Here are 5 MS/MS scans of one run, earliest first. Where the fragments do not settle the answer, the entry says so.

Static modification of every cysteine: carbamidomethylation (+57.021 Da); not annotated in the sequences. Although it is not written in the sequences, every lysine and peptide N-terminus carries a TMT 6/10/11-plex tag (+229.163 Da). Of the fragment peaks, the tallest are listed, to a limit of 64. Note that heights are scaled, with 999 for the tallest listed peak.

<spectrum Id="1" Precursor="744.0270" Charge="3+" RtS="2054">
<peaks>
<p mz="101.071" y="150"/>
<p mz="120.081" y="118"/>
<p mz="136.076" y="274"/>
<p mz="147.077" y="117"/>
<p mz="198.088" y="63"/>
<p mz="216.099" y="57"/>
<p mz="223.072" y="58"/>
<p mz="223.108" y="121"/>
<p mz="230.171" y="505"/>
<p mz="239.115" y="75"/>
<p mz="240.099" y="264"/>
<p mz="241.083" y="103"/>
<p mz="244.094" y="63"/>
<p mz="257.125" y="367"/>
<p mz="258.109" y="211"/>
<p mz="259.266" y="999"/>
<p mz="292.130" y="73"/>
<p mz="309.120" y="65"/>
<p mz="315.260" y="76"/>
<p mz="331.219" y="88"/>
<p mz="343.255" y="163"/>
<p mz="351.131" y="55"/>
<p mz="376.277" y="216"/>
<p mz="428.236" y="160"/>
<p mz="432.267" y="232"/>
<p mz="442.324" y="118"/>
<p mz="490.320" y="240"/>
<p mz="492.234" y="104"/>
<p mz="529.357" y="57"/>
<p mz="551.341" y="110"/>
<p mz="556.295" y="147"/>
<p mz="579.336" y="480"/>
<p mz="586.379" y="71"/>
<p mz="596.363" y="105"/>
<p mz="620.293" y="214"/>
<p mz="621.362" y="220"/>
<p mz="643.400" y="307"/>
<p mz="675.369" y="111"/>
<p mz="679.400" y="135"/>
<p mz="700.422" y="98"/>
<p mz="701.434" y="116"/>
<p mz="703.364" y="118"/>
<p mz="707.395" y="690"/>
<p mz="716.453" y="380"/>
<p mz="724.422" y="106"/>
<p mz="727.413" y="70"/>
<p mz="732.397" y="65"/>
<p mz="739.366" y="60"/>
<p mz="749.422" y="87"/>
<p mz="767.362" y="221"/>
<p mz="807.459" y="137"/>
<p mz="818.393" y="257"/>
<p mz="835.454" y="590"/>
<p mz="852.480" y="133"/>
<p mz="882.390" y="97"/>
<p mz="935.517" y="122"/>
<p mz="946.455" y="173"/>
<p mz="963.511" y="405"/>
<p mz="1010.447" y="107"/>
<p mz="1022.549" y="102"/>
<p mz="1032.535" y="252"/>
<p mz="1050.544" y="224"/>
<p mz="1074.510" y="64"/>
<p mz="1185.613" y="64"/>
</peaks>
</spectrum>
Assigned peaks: y1 +K (376.277), y2 +N (490.320), y3 +M (621.362), y4 +Q (749.422), b2 +M[+15.9949]D (492.234), b3 +Q (620.293), b4 +F (767.362), b5 +N[+0.9840] (882.390), b6 +Q (1010.447), y4-NH3 (732.397), b2-CH4SO (428.236), b3-CH4SO (556.295), b4-CH4SO (703.364), b5-CH4SO (818.393), b6-CH4SO (946.455), b7-CH4SO (1074.510), a4 (739.366), imm(Q) (101.071), imm(F) (120.081), cleaved tag (230.171)
Leading candidate: M[+15.9949]DQFN[+0.9840]QQQQSQMNK (good)
Monoisotopic mass: 2229.0560 Da
Error: +1.4 ppm
Explained intensity: 28%
Protein match: Spore coat protein F-like protein YhcQ (yhcQ, P54601)
Order not fixed by the main ion series: M1-D2, Q7-S10

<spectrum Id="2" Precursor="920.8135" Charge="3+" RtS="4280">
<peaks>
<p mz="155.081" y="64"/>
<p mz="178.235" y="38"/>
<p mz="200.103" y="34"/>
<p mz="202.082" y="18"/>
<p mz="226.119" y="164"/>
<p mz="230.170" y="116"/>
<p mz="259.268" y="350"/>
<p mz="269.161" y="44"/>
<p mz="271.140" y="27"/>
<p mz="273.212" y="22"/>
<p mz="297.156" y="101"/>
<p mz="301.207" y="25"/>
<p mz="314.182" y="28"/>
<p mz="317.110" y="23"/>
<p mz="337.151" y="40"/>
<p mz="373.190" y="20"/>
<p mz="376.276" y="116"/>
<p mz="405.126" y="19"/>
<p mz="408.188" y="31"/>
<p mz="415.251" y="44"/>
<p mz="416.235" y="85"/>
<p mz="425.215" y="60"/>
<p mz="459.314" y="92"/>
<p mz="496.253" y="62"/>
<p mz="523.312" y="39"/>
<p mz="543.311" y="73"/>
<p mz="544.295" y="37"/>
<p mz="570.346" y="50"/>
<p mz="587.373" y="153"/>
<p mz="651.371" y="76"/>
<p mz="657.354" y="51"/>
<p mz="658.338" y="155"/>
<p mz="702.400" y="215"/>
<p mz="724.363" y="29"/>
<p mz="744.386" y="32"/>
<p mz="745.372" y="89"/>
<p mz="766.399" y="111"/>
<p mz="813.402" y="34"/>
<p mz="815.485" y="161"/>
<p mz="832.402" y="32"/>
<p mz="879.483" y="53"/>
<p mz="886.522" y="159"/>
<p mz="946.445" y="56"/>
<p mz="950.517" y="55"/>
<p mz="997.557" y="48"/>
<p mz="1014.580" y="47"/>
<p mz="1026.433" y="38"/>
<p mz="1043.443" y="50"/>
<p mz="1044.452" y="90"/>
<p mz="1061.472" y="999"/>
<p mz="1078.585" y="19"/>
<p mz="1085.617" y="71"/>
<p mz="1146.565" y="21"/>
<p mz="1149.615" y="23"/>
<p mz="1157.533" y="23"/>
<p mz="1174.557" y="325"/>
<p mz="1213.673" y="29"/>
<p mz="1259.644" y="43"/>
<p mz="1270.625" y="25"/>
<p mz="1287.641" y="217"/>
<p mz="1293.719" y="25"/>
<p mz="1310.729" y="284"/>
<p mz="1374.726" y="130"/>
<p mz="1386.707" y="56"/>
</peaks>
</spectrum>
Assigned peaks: y1 +K (376.276), y2 +M[+15.9949] (523.312), y3 +Q (651.371), y4 +D (766.399), y5 +I (879.483), y6 +A (950.517), y7 +Q (1078.585), y8 +A (1149.615), y11 +PGA (1374.726), b1 +A (301.207), b2 +N (415.251), b3 +Q (543.311), b4 +N[+0.9840] (658.338), b5 +S (745.372), b6 +S (832.402), b7 +N (946.445), b8 +D (1061.472), b9 +L (1174.557), b10 +L (1287.641), b11 +V (1386.707), y2-CH4SO (459.314), y3-CH4SO (587.373), y4-CH4SO (702.400), y5-CH4SO (815.485), y6-CH4SO (886.522), y7-CH4SO (1014.580), y8-CH4SO (1085.617), y10-CH4SO (1213.673), y11-CH4SO (1310.729), b8-NH3 (1044.452), b9-NH3 (1157.533), b10-NH3 (1270.625), a1 (273.212), a9 (1146.565), a10 (1259.644), int. PG (155.081), int. AQ (200.103), int. SN (202.082), int. PGA (226.119), int. AAQ (271.140), int. PGAA (297.156), int. SND (317.110), int. PGAAQ (425.215), int. PGAAQA (496.253), cleaved tag (230.170)
Leading candidate: ANQN[+0.9840]SSNDLLVPGAAQAIDQM[+15.9949]K (tentative) or AN[+0.9840]QNSSNDLLVPGAAQAIDQM[+15.9949]K (speculative) or ANQ[+0.9840]NSSNDLLVPGAAQAIDQM[+15.9949]K (speculative)
Protein match: Small, acid-soluble spore protein B (sspB, P04832)

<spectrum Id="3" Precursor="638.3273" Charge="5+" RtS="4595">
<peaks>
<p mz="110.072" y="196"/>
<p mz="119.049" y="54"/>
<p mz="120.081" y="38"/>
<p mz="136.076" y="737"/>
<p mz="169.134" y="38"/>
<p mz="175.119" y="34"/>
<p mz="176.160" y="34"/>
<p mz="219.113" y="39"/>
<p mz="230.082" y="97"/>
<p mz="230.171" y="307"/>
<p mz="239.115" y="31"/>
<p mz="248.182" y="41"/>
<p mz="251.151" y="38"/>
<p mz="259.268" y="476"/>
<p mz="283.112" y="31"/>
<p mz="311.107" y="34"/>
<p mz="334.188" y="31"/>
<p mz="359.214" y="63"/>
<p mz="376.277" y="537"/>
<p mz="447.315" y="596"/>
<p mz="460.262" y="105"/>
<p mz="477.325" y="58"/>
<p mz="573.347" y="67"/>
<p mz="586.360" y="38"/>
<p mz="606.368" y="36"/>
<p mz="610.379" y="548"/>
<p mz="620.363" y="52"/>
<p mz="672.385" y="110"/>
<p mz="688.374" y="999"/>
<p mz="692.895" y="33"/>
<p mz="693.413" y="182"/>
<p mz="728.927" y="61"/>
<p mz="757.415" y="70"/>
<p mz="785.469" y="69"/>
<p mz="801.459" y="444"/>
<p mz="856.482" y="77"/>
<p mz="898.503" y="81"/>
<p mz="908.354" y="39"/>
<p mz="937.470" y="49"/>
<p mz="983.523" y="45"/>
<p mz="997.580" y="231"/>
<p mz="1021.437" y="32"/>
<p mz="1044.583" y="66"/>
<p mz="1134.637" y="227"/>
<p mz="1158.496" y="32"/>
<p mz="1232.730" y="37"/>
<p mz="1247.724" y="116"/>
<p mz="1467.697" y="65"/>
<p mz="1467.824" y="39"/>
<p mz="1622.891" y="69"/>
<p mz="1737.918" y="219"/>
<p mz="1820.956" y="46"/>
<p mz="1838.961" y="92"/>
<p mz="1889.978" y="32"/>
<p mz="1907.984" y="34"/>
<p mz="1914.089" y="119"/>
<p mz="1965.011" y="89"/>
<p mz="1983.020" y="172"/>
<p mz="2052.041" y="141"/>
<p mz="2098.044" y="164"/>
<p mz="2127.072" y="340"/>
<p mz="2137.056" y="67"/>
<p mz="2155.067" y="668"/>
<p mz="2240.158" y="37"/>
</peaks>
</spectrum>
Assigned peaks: y1 +K (376.277), y2 +A (447.315), y3 +Y (610.379), y4 +M[+15.9949] (757.415), b1 +E (359.214), b2 +T (460.262), b3 +I (573.347), b4 +D (688.374), b5 +I (801.459), b6 +P (898.503), b7 +V (997.580), b8 +H (1134.637), b9 +L (1247.724), b10(2+) +H (692.895), b12 +TH (1622.891), b13 +D (1737.918), b14 +T (1838.961), b16 +SG (1983.020), b17 +N[+0.9840] (2098.044), b18 +G (2155.067), y4-CH4SO (693.413), y5-CH4SO (856.482), b11-H2O (1467.824), b14-H2O (1820.956), b15-H2O (1907.984), b16-H2O (1965.011), b18-H2O (2137.056), a18 (2127.072), int. HT (239.115), int. HL (251.151), int. YM[+15.9949]-CO (283.112), int. YM[+15.9949] (311.107), int. PVH (334.188), imm(H) (110.072), imm(Y) (136.076), cleaved tag (230.171)
Leading candidate: ETIDIPVHLHTHDTSGN[+0.9840]GIYM[+15.9949]YAK (good)
Monoisotopic mass: 3186.6061 Da
Error: -1.9 ppm
Explained intensity: 80%
Protein match: Pyruvate carboxylase (pyc, Q9KWU4)
Order not fixed by the main ion series: T11-H12, S15-G16, I19-Y20

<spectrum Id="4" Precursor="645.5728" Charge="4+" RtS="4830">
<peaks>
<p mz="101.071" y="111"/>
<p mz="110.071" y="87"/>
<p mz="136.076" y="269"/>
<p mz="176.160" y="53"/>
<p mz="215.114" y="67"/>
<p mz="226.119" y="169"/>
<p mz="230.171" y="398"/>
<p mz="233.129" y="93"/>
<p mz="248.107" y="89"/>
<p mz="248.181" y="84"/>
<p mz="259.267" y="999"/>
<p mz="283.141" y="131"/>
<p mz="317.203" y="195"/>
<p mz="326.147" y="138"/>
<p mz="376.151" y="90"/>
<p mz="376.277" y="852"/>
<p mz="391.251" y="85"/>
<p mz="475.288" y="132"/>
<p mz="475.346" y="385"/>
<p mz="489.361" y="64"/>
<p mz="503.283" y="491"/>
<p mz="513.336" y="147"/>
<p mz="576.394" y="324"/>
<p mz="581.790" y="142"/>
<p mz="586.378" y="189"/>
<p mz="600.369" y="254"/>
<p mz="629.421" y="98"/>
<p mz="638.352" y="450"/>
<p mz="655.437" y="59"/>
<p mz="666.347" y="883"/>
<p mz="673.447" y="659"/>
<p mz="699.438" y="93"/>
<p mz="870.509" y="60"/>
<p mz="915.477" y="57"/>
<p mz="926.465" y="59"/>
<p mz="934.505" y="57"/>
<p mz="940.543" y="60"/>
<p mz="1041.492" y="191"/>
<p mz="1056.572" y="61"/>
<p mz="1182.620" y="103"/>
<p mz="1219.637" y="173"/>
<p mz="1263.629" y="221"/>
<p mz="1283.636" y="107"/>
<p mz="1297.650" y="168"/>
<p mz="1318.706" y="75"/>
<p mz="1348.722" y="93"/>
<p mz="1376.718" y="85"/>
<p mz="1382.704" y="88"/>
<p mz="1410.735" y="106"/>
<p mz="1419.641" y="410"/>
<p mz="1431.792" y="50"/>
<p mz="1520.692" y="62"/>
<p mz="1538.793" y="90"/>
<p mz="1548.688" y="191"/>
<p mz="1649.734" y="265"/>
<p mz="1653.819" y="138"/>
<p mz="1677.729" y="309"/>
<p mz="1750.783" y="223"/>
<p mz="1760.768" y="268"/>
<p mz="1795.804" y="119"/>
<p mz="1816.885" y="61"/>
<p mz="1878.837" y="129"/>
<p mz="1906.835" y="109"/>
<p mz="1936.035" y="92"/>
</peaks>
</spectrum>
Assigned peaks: y1 +K (376.277), y2 +V (475.346), y3 +T (576.394), y4 +P (673.447), y8 (1182.620), y9 +D (1297.650), y10 +L (1410.735), y11 +Q (1538.793), y12 +D (1653.819), y13 +Y (1816.885), b1 +S (317.203), b2 +W (503.283), b3 +Y (666.347), b5 +PY (926.465), b6 +D (1041.492), b10 (1548.688), b11 +E (1677.729), b13 +TQ (1906.835), y4-H2O (655.437), b12-H2O (1760.768), a2 (475.288), a3 (638.352), a10 (1520.692), a11 (1649.734), a13 (1878.837), int. QP (226.119), int. PYD (376.151), imm(Q) (101.071), imm(Y) (136.076), cleaved tag (230.171)
Leading candidate: SWYPYDQLDEETQPTVK, carrying a sodium ion in place of a proton (+21.982 Da) at an undetermined site (good)
Protein match: DNA-directed RNA polymerase subunit delta (rpoE, P12464)

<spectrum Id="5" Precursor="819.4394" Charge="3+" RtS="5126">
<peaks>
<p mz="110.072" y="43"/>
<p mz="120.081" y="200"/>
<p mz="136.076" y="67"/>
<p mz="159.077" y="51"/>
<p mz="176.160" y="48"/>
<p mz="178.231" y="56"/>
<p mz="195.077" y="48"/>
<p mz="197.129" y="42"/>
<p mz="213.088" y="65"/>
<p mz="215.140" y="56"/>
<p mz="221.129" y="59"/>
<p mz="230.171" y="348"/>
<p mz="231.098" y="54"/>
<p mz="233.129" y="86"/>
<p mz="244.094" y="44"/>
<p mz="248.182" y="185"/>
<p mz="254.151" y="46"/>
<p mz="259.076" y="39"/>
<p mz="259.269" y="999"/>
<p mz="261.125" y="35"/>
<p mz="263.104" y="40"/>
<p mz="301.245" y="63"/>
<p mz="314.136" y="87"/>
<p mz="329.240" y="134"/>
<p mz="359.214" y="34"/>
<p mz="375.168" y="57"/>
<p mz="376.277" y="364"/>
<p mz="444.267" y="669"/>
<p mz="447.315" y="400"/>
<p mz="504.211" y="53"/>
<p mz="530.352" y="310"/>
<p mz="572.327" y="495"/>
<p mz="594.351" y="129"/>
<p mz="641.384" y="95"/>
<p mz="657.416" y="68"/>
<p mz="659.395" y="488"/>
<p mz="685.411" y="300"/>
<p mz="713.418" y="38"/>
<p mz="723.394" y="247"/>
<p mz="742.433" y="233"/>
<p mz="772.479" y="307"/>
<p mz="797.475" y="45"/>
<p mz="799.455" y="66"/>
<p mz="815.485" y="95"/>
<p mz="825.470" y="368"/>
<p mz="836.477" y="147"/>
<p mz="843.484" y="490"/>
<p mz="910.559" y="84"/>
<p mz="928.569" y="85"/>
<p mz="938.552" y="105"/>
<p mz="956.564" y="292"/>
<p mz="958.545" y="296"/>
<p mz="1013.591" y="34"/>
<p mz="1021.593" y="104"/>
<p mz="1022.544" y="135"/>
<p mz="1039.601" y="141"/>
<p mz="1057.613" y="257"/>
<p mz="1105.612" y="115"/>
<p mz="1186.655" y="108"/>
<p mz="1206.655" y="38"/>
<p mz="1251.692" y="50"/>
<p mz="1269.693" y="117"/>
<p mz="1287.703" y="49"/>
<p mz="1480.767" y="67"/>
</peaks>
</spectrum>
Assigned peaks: y1 +K (376.277), y2 +A (447.315), y3 +M[+15.9949] (594.351), y4 +E (723.394), y5 +I (836.477), y7 +DA (1022.544), b1 +V (329.240), b2 +N[+0.9840] (444.267), b3 +Q (572.327), b4 +I (685.411), b5 +G (742.433), b6 +T (843.484), b7 +L (956.564), b8 +T (1057.613), b9 +E (1186.655), b10 +T (1287.703), y3-CH4SO (530.352), y4-CH4SO (659.395), y5-CH4SO (772.479), y7-CH4SO (958.545), y8-CH4SO (1105.612), y9-CH4SO (1206.655), b6-H2O (825.470), b7-H2O (938.552), b8-H2O (1039.601), b10-H2O (1269.693), a1 (301.245), a4 (657.416), a6 (815.485), a7 (928.569), int. GT (159.077), int. TL-H2O (197.129), int. TE-H2O (213.088), int. TL (215.140), int. TE (231.098), int. N[+0.9840]Q (244.094), int. FD (263.104), imm(F) (120.081), cleaved tag (230.171)
Leading candidate: VN[+0.9840]QIGTLTETFDAIEM[+15.9949]AK (firm)
Monoisotopic mass: 2455.2922 Da
Error: +1.7 ppm
Explained intensity: 76%
Protein match: Enolase (eno, P37869)
Order not fixed by the main ion series: D12-A13

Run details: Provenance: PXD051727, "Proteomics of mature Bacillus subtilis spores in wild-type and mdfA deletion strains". Organism: Bacillus subtilis PY79. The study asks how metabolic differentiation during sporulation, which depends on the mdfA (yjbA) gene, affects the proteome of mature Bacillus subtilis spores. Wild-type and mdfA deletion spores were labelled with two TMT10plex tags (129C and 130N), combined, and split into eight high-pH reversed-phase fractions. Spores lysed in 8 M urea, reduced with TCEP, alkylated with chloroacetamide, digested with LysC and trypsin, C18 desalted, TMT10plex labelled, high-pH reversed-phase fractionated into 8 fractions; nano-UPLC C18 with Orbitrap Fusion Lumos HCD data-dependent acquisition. The sample: strain: PY79; material: mature spores; extract: high pH reversed-phase peptide fraction; fraction: 3. Protein cleavage by trypsin.